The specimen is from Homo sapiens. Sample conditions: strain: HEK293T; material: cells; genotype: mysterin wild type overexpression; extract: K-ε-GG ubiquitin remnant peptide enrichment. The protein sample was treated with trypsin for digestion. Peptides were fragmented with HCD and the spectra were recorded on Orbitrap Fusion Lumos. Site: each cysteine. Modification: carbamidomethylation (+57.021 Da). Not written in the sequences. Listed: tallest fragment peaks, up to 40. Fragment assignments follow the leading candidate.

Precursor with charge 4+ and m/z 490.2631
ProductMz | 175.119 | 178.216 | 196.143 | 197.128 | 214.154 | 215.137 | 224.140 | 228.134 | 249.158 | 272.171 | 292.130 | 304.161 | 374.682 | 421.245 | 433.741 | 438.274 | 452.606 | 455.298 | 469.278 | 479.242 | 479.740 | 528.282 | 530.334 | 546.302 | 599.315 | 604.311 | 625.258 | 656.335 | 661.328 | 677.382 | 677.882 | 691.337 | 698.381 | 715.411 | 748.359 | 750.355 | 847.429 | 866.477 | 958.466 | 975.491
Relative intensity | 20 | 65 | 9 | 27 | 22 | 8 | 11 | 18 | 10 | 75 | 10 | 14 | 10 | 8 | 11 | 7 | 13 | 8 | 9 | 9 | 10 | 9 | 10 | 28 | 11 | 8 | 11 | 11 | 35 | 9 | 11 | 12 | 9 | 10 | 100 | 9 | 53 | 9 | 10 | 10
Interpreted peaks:
y1: 175.119
y2: 304.161
y3: 546.302
y4: 661.328
y5: 748.359
y5^2+: 374.682
y6: 847.429
y7: 975.491
y3-H2O: 528.282
y7-NH3: 958.466
y7-H2O^2+: 479.242
y7-NH3^2+: 479.740
b2-H2O: 224.140
b4-H2O: 438.274
b7-H2O: 866.477
b7-H2O^2+: 433.741
a2: 214.154
internal VQ: 228.134
Assignment: QILTK(+114.04)GEVQVSDK(+114.04)ER
Confidence: 85%
Modified residues: a diglycine remnant of ubiquitin on K5 and a diglycine remnant of ubiquitin on K13 | Precursor mass error: +0.2 ppm | Explained intensity: 52% | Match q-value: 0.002 | Species: Homo sapiens | Observed mass: 1957.023 Da | Residues whose order the peaks leave open: Q1-V8